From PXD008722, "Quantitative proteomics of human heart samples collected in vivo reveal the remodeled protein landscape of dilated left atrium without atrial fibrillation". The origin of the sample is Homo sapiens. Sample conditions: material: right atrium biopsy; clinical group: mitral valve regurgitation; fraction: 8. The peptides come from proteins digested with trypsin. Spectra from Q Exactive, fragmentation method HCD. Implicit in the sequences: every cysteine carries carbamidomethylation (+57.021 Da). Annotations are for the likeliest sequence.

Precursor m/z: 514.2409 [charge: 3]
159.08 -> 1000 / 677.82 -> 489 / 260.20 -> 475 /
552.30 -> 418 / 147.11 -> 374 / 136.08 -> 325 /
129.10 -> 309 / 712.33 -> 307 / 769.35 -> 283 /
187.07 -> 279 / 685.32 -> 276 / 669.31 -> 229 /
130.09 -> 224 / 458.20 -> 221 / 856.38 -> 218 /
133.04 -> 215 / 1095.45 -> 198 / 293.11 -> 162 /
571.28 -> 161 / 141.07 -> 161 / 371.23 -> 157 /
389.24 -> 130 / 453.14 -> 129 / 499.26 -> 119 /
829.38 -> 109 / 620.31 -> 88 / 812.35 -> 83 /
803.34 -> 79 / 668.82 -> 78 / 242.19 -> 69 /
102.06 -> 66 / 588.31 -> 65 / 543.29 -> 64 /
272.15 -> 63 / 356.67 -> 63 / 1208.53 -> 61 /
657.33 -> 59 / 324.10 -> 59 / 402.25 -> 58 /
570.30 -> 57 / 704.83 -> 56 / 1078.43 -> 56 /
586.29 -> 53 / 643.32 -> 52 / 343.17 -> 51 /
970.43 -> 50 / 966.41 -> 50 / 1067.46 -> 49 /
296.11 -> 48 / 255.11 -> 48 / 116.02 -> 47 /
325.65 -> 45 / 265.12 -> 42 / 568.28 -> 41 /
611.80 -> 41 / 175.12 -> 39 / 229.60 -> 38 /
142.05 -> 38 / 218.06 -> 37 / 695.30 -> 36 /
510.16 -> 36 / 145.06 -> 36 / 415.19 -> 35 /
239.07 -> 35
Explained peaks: a2 = 159.08 | y11++ = 677.82 | y2 = 260.20 | y4 = 552.30 | y1 = 147.11 | Y immonium = 136.08 | y1-H2O = 129.10 | y5 = 712.33 | y6 = 769.35 | b2 = 187.07 | b6 = 685.32 | y11-NH3++ = 669.31 | y1-NH3 = 130.09 | b4 = 458.20 | y7 = 856.38 | C(cam) immonium = 133.04 | internal YE = 293.11 | b5 = 571.28 | y3-H2O = 371.23 | y3 = 389.24 | internal CYE = 453.14 | internal DRLN = 499.26 | b8 = 829.38 | y10++ = 620.31 | b8-NH3 = 812.35 | y11-H2O++ = 668.82 | y2-H2O = 242.19 | E immonium = 102.06 | a5 = 543.29 | y5++ = 356.67 | a6 = 657.33 | internal CY = 324.10 | y12-NH3++ = 704.83 | b6++ = 343.17 | y8 = 970.43 | internal CY-CO = 296.11 | internal YE-CO = 265.12 | y10-NH3++ = 611.80 | b4++ = 229.60 | internal GC = 218.06 | y5-NH3 = 695.30 | internal GCYE = 510.16 | internal SG = 145.06 | b8++ = 415.19
Best hit: DADRLNSGCYELK, probability 99%
Mods: only the fixed ones
Chemical formula: C63H101N19O24S
Calculated monoisotopic mass: 1539.6988 Da
Error: +1.4 ppm
Explained intensity: 86%
Backbone bonds with an ion: 11 of 12
From protein: Titin (TTN, Q8WZ42)
Protein positions: 27861-27873
Species: Homo sapiens
Precursor neutral mass: 1539.701 Da